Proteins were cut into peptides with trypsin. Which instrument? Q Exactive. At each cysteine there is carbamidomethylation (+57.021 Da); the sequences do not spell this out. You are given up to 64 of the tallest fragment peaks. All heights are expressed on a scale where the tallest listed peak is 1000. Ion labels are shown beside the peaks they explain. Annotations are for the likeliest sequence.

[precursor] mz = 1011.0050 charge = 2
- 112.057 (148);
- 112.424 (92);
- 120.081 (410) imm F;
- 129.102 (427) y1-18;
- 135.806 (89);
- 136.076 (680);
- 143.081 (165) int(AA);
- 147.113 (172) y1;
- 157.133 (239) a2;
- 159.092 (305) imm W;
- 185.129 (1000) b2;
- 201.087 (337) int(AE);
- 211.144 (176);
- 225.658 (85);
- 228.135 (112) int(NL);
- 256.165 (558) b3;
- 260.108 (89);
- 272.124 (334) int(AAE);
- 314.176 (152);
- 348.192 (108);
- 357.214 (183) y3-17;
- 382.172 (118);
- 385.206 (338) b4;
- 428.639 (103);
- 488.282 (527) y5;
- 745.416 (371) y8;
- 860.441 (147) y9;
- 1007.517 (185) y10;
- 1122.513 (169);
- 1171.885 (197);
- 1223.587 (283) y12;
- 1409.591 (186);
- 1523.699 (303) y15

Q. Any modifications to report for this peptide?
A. No modifications to list.

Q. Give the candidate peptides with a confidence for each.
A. LAAELGGWTDFDSGLGGNLK
Reliability: 0.99

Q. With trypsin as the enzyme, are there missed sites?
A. No missed cleavages.